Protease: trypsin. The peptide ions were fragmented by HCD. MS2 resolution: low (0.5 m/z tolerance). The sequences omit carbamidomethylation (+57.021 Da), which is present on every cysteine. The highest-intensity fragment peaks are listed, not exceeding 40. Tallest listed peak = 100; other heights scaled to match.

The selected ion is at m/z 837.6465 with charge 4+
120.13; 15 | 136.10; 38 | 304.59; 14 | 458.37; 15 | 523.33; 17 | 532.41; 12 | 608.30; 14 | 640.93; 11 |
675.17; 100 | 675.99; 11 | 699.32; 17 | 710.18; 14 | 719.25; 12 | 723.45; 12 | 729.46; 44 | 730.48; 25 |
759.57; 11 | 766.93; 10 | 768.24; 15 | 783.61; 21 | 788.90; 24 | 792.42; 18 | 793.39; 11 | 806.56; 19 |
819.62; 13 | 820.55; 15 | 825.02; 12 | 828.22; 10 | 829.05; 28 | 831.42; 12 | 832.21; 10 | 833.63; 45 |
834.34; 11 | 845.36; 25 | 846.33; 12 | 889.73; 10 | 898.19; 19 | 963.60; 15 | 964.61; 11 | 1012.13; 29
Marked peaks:
| m/z | ion |
|---|---|
| 608.30 | y4 |
| 723.45 | y5 |
| 783.61 | y12++ |
| 834.34 | y13++ |
| 898.19 | y14++ |
| 963.60 | y15++ |
| 1012.13 | y16++ |
| 675.17 | y16+++ |
| 845.36 | b7 |
| 532.41 | b9++ |
| 825.02 | y13-H2O++ |
| 729.46 | y17+++ or b18+++ |
| 120.13 | Imm-F |
| 136.10 | Imm-Y |
| 846.33 | b7 13C |
Best hit: LRPEDSFMSVYPMQTEHHQTPLDYNRR, 90%
Modified residues: none | Monoisotopic mass: 3346.5612 Da | Precursor error: -1.3 ppm | Cleavages seen: 9 of 26 | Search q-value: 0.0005 | Measured neutral mass: 3346.557 Da | Order not shown by the fragments: L1-F7, M8-S9, V10-Y11, E16-L22, Y24-R27